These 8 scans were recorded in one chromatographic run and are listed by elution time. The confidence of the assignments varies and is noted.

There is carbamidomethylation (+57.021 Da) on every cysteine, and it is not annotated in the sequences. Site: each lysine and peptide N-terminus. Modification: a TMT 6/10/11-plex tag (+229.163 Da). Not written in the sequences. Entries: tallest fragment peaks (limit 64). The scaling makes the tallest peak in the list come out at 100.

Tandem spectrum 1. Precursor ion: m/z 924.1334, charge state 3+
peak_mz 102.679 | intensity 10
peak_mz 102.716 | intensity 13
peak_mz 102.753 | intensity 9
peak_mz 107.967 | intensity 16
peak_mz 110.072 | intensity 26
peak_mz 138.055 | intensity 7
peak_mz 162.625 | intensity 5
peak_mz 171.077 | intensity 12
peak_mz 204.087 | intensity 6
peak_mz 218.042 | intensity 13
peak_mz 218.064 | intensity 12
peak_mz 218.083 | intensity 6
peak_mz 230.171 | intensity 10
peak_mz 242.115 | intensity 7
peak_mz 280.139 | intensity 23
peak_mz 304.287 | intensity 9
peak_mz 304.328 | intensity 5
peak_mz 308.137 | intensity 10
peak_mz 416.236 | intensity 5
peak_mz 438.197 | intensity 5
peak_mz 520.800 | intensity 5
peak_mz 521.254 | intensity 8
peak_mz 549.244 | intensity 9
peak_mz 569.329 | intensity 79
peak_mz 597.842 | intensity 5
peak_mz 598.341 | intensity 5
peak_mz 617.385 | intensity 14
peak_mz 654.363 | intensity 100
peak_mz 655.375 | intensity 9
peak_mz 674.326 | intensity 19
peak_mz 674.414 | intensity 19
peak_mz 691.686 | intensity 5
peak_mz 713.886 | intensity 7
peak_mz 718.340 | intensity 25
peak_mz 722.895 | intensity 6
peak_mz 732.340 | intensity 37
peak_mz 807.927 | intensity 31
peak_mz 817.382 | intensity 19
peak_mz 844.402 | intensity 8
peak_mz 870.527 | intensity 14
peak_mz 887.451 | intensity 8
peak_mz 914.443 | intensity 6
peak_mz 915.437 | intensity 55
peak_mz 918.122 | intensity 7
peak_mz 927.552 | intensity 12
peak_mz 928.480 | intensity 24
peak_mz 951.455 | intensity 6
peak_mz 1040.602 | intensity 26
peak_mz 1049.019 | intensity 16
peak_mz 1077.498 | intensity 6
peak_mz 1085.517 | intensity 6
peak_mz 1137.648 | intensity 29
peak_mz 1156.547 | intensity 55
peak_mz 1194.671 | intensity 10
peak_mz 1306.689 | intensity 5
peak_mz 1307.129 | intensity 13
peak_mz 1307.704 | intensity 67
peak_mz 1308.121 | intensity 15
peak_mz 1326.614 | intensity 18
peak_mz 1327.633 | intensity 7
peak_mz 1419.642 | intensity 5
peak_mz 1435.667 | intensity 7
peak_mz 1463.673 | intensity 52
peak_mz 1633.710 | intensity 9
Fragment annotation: y(4) at 617.385, y(5) at 674.414, y(7) at 870.527, y(8) at 927.552, y(9) at 1040.602, y(9)^2+ at 520.800, y(10) at 1137.648, y(10)^2+ at 569.329, y(11) at 1194.671, y(11)^2+ at 597.842, y(12) at 1307.704, y(12)^2+ at 654.363, y(13)^2+ at 722.895, y(15)^2+ at 807.927, y(18)^2+ at 928.480, y(21)^2+ at 1049.019, b(2) at 416.236, b(5) at 674.326, b(7) at 844.402, b(8) at 915.437, b(10) at 1085.517, b(11) at 1156.547, b(13) at 1326.614, b(14) at 1463.673, b(14)^2+ at 732.340, b(16)^2+ at 817.382, b(22)^2+ at 1077.498, y(13)-H2O^2+ at 713.886, prec-H2O^3+ at 918.122, P(ox)G internal at 171.077, P(ox)GA internal at 242.115, P(ox)GH internal at 308.137, P(ox)GPP(ox)G internal at 438.197, P(ox)GAP(ox)GH internal at 549.244, H immonium at 110.072, cleaved tag at 230.171, y(11)^2+ isotope at 598.341
Interpretation: GENGSP(ox)GAP(ox)GAP(ox)GHP(ox)GPP(ox)GPVGPSGK
Posterior probability: 75%

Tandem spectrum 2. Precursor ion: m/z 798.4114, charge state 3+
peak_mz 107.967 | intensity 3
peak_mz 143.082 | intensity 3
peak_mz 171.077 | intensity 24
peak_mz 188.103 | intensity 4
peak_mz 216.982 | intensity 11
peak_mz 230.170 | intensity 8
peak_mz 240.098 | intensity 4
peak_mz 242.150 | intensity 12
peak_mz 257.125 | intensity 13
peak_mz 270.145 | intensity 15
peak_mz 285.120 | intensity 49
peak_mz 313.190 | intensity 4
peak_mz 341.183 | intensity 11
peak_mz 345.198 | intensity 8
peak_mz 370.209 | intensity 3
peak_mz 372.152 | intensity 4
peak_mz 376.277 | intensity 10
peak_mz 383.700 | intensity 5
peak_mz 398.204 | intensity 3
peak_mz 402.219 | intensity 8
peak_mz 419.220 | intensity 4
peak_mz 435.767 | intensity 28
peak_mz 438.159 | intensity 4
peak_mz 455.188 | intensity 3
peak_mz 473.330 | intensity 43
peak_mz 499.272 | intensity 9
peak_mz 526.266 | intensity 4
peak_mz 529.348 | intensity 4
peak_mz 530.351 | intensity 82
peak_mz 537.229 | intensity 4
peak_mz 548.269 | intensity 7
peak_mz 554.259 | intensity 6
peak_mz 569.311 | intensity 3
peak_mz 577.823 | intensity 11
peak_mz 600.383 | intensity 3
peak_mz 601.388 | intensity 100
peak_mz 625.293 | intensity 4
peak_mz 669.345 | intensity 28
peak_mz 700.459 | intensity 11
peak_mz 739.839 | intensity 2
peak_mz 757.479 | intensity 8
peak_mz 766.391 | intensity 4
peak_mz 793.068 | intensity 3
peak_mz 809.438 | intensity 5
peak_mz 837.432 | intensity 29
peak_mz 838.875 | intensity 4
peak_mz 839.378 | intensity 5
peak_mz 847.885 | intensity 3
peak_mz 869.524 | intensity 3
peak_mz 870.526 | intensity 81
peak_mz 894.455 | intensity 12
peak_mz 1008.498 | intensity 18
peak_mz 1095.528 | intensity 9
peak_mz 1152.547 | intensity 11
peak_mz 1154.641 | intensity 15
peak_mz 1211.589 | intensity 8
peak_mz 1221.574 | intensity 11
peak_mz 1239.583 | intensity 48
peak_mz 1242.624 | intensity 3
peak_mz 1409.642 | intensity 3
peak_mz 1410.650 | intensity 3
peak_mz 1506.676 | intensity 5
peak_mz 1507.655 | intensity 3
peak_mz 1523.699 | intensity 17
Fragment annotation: y(1) at 376.277, y(2) at 473.330, y(3) at 530.351, y(4) at 601.388, y(5) at 700.459, y(6) at 757.479, y(7) at 870.526, y(7)^2+ at 435.767, y(10) at 1154.641, y(10)^2+ at 577.823, b(1) at 345.198, b(2) at 402.219, b(3) at 499.272, b(5) at 669.345, b(6) at 766.391, b(7) at 837.432, b(8) at 894.455, b(9) at 1008.498, b(10) at 1095.528, b(11) at 1152.547, b(12) at 1239.583, b(14) at 1409.642, b(15) at 1523.699, y(10)-NH3^2+ at 569.311, b(12)-H2O at 1221.574, b(15)-NH3 at 1506.676, a(7) at 809.438, a(12) at 1211.589, P(ox)G-CO internal at 143.082, P(ox)G internal at 171.077, P(ox)GV internal at 270.145, P(ox)GN internal at 285.120, P(ox)GVA internal at 341.183, SP(ox)GN internal at 372.152, P(ox)GVAG internal at 398.204, P(ox)GNP(ox)G internal at 455.188, P(ox)GNP(ox)GV internal at 554.259, cleaved tag at 230.170, b(14) isotope at 1410.650
Interpretation: DGPP(ox)GPAGNSGSP(ox)GNP(ox)GVAGPK
Posterior probability: 75%

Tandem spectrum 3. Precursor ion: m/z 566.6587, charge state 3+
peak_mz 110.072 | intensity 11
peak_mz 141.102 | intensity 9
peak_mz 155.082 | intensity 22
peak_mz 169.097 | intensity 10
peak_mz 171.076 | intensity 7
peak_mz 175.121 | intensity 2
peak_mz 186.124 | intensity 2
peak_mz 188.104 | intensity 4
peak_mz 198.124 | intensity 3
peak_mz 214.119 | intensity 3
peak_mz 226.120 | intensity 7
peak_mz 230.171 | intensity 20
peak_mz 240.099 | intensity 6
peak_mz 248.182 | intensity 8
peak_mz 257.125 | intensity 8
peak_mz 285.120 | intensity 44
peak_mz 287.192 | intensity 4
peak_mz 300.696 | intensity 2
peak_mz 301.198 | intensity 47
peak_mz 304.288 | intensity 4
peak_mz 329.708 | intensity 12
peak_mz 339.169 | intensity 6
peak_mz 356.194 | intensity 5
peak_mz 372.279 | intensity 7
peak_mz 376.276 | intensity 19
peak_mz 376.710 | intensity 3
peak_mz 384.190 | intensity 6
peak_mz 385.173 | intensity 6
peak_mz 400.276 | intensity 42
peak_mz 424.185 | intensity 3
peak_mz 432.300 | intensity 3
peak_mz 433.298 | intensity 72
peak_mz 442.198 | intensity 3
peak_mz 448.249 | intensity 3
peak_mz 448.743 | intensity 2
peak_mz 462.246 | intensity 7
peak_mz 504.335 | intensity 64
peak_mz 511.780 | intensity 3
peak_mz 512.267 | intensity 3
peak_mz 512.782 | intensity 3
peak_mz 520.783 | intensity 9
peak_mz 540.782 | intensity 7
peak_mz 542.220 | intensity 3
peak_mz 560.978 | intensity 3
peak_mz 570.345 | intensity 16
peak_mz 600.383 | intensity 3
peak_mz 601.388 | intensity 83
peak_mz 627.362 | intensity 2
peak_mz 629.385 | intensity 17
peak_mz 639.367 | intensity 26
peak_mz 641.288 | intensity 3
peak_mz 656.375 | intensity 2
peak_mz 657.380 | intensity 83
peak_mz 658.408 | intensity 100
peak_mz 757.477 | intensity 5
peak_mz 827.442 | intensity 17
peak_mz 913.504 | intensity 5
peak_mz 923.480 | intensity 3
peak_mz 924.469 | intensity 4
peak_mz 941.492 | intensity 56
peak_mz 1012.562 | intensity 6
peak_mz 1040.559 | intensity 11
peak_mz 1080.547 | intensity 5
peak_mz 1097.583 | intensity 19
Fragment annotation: y(1) at 376.276, y(2) at 433.298, y(3) at 504.335, y(4) at 601.388, y(4)^2+ at 301.198, y(5) at 658.408, y(5)^2+ at 329.708, y(6) at 757.477, b(1) at 287.192, b(2) at 400.276, b(4) at 570.345, b(5) at 657.380, b(7) at 827.442, b(8) at 941.492, b(9) at 1040.559, b(10) at 1097.583, y(9)-NH3^2+ at 512.782, b(5)-H2O at 639.367, b(8)-H2O at 923.480, b(8)-NH3 at 924.469, b(10)-NH3 at 1080.547, a(2) at 372.279, a(5) at 629.385, a(9) at 1012.562, prec-NH3^3+ at 560.978, PA-CO internal at 141.102, GP internal at 155.082, PA internal at 169.097, P(ox)G internal at 171.076, NV-CO internal at 186.124, NV internal at 214.119, GPA internal at 226.120, P(ox)GN internal at 285.120, P(ox)GNV internal at 384.190, P(ox)GSP(ox)GN internal at 542.220, cleaved tag at 230.171
Interpretation: GLP(ox)GSP(ox)GNVGPAGK
Posterior probability: 75%

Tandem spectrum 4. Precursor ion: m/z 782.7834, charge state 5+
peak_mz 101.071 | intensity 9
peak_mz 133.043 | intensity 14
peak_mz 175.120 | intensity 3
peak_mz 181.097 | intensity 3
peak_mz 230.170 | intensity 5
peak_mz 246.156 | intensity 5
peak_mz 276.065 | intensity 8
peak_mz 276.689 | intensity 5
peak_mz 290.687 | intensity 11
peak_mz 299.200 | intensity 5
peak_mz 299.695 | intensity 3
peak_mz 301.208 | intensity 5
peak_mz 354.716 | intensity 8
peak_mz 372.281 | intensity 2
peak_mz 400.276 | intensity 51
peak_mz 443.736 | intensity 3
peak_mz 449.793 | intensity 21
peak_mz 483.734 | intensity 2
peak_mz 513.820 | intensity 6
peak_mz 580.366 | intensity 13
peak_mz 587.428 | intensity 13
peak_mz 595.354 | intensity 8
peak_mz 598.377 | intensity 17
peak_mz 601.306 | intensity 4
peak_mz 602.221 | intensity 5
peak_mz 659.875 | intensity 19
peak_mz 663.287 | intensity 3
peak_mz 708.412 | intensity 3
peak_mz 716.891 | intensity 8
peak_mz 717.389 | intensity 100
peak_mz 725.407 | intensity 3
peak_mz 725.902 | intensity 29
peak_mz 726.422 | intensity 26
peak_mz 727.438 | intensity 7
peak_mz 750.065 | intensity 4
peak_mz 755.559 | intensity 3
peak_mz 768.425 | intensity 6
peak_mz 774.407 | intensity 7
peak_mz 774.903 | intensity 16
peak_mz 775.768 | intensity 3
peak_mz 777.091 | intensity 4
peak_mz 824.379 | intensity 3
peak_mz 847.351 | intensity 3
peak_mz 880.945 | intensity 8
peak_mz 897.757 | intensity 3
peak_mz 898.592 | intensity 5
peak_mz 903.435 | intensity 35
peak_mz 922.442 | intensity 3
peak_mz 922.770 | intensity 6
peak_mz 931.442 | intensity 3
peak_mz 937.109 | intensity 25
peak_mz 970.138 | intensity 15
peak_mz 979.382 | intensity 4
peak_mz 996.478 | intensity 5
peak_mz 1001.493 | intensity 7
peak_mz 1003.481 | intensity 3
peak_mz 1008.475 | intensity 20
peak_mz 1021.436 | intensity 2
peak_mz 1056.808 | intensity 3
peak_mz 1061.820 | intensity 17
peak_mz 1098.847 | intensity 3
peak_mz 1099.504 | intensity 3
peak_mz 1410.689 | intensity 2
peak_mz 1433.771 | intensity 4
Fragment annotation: y(1) at 175.120, y(2) at 246.156, y(5) at 663.287, y(8) at 1021.436, y(11)^2+ at 774.903, y(13)^2+ at 880.945, y(15)^2+ at 996.478, y(21)^3+ at 903.435, y(22)^3+ at 937.109, y(23)^3+ at 970.138, y(24)^3+ at 1008.475, y(25)^3+ at 1061.820, b(1) at 301.208, b(2) at 400.276, b(4) at 598.377, b(7) at 1001.493, b(4)-H2O at 580.366, a(2) at 372.281, CD internal at 276.065, PTQCD internal at 602.221, Q immonium at 101.071, C(cam) immonium at 133.043, cleaved tag at 230.170
Interpretation: AVPTQCDVTPNSRFDCAPDKGITQEQCEAR with an M+1 precursor
Posterior probability: 98%
From protein: Lysosomal alpha-glucosidase (Gaa, Q6P7A9)
Species: Rattus norvegicus
Order taken from the database: P3-T4, P10-D15, C16-A17, P18-D19, K20-I22, T23-E25, Q26-E28

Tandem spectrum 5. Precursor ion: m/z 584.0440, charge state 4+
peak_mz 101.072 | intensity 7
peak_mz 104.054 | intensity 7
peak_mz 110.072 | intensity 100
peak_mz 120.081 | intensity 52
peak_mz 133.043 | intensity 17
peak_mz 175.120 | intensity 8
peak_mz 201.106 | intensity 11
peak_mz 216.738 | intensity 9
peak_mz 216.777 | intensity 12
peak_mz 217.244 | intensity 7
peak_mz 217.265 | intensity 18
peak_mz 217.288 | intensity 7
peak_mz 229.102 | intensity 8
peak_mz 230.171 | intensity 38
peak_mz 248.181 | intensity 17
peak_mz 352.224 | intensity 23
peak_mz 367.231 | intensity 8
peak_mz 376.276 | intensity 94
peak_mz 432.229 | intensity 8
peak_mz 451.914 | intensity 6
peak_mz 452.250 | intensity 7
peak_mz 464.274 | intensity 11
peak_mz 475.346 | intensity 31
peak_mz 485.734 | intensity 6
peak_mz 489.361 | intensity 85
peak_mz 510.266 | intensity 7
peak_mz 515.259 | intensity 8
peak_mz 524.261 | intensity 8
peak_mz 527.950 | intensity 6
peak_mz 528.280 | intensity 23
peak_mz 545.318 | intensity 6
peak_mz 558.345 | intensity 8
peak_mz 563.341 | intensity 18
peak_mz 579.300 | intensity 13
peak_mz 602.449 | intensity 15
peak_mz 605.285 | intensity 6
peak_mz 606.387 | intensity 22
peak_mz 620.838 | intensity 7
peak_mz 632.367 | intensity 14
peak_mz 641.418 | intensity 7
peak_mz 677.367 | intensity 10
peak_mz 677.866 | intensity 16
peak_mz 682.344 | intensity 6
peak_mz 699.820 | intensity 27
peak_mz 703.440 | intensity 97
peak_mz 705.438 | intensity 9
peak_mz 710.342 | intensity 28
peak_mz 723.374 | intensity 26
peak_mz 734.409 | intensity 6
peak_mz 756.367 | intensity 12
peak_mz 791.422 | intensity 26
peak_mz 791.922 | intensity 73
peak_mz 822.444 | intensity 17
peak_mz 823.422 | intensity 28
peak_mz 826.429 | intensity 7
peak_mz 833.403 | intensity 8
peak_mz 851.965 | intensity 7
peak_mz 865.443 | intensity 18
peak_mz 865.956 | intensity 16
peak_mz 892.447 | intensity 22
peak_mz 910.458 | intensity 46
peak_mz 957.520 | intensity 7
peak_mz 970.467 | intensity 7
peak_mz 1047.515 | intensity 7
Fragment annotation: y(1) at 376.276, y(3) at 558.345, y(5) at 833.403, y(6) at 970.467, y(6)^2+ at 485.734, y(10)^2+ at 699.820, y(11)^2+ at 756.367, b(2) at 464.274, b(3) at 563.341, b(4) at 723.374, b(5) at 822.444, y(8)-NH3^2+ at 605.285, Q immonium at 101.072, H immonium at 110.072, F immonium at 120.081, C(cam) immonium at 133.043, cleaved tag at 230.171
Interpretation: FSVCVLGDQQHCDE(-h2o)AK
Posterior probability: 45%
Close rivals: FSVCVLGDQQHCD(-h2o)EAK, 40%
The fragments leave the site open.

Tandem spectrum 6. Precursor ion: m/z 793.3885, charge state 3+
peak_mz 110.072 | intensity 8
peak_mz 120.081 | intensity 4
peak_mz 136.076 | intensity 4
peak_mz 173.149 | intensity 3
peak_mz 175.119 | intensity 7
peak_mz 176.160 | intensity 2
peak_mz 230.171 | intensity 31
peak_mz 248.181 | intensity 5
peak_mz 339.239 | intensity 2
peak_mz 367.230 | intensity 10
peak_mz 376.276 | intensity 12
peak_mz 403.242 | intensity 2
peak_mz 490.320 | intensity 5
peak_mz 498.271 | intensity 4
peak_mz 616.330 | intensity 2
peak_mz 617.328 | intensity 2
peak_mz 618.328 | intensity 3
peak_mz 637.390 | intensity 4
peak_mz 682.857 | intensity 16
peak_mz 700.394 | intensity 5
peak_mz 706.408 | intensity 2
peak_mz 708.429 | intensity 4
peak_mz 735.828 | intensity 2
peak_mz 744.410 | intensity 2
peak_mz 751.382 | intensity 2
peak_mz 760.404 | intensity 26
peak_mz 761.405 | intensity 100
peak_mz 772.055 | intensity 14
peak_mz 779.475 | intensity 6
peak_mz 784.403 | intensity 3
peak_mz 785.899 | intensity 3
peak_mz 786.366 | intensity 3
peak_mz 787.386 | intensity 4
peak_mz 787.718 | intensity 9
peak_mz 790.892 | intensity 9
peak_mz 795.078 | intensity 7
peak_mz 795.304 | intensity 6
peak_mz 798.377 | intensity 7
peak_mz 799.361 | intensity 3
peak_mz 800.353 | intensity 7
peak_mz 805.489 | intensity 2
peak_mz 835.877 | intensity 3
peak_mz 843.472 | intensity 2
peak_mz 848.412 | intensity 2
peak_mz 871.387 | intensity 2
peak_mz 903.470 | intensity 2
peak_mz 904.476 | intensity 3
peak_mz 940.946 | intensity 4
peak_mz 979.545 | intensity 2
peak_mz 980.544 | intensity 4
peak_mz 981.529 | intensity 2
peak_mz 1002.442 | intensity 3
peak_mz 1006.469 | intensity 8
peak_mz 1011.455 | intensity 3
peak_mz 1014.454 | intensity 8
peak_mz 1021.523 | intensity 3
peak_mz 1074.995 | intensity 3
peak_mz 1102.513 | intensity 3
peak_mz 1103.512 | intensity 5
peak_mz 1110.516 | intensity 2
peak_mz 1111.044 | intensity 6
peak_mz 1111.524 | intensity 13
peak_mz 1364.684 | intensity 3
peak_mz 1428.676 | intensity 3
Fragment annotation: no ion series assigned
Interpretation: no confident match

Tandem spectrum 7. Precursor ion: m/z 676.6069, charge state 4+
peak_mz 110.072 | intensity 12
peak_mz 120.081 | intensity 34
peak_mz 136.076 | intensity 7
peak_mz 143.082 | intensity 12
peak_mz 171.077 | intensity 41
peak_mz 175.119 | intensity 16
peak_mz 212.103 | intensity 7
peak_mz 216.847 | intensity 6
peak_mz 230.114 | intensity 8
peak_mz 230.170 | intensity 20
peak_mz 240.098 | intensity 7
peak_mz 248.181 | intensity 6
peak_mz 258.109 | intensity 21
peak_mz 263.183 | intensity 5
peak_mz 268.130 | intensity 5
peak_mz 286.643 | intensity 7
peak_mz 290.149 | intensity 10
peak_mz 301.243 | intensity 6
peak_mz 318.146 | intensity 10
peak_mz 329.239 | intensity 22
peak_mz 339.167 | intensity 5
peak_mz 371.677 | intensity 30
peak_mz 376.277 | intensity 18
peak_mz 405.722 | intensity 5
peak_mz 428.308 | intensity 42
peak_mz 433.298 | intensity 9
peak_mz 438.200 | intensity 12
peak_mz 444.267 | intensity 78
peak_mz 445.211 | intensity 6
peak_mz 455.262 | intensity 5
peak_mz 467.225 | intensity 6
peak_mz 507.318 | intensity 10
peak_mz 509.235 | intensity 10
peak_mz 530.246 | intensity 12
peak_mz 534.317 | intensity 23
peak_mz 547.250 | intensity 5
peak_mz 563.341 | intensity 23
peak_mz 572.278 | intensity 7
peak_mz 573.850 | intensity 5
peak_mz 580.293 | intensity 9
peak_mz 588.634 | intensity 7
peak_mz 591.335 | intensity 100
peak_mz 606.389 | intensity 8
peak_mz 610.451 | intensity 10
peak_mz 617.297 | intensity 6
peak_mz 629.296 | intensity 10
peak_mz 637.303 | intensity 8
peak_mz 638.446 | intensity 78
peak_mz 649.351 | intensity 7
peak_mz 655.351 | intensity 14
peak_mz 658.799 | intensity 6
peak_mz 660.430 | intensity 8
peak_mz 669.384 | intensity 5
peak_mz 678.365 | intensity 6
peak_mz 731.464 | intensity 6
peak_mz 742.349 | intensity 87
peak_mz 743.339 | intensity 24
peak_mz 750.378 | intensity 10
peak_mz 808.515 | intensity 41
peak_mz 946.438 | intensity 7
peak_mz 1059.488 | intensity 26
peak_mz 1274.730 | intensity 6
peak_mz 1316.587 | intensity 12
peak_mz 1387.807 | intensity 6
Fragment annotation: y(1) at 175.119, y(2) at 290.149, y(5) at 572.278, y(5)^2+ at 286.643, y(6) at 629.296, y(7) at 742.349, y(7)^2+ at 371.677, y(8)^2+ at 445.211, y(9) at 946.438, y(10) at 1059.488, y(10)^2+ at 530.246, y(13) at 1316.587, y(13)^2+ at 658.799, b(1) at 329.239, b(2) at 428.308, b(4) at 638.446, b(6) at 808.515, b(12) at 1274.730, b(13) at 1387.807, a(1) at 301.243, a(4) at 610.451, AA internal at 143.082, P(ox)G internal at 171.077, P(ox)GS-H2O internal at 240.098, P(ox)GS internal at 258.109, P(ox)GP internal at 268.130, P(ox)GF internal at 318.146, PP(ox)GA internal at 339.167, P(ox)GPP(ox)G internal at 438.200, PP(ox)GAAG internal at 467.225, P(ox)GPP(ox)GA internal at 509.235, F immonium at 120.081, cleaved tag at 230.170
Interpretation: VVPLP(ox)GPP(ox)GAAGLP(ox)GSP(ox)GFP(ox)GPQGDR
Posterior probability: 70%

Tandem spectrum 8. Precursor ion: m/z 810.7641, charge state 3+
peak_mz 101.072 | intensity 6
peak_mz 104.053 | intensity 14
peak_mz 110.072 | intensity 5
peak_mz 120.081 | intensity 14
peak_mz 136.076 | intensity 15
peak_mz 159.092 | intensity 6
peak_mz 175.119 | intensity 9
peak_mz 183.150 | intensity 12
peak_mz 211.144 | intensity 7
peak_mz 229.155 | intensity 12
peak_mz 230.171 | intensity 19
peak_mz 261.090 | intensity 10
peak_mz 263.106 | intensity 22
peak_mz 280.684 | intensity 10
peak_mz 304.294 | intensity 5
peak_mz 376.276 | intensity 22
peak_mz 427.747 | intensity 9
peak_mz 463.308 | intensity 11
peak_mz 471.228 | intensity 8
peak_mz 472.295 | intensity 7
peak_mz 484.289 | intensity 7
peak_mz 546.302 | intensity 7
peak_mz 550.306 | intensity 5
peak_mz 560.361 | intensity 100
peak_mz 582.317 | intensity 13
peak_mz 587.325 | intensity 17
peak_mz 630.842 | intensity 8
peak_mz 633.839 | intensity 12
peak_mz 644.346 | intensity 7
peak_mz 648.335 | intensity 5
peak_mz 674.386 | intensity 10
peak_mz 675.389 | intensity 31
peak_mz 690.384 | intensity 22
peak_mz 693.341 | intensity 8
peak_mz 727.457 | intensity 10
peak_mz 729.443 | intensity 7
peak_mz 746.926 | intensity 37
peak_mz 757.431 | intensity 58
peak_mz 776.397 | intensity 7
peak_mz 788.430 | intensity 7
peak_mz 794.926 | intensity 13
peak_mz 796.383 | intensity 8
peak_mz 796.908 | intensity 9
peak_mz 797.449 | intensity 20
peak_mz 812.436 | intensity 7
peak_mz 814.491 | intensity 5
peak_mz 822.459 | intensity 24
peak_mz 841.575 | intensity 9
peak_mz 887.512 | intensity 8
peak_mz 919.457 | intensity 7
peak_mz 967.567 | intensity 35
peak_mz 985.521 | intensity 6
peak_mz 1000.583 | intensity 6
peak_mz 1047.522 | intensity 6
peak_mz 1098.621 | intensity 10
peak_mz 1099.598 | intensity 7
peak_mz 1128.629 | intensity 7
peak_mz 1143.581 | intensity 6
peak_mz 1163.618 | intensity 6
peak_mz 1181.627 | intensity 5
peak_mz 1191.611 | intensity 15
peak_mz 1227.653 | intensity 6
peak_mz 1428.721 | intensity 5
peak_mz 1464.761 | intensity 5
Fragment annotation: y(1) at 376.276, y(2) at 463.308, y(3) at 560.361, y(3)^2+ at 280.684, y(4) at 675.389, y(5) at 822.459, y(6) at 985.521, b(2) at 472.295, b(3) at 587.325, b(4) at 644.346, b(5) at 757.431, b(7) at 967.567, LP-CO internal at 183.150, LP internal at 211.144, M immonium at 104.053, F immonium at 120.081, Y immonium at 136.076, cleaved tag at 230.171
Interpretation: ELN(deam)GLPIM(ox)ESNYFDPSK with an M+1 precursor
Posterior probability: 70%

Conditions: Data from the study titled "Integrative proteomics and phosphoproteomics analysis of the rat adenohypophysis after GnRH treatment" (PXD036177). The sample derives from Rattus norvegicus. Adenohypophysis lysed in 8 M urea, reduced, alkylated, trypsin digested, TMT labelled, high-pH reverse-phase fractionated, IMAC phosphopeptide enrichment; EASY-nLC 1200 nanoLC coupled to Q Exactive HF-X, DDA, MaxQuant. enzyme=trypsin. Method used for fragmentation: HCD.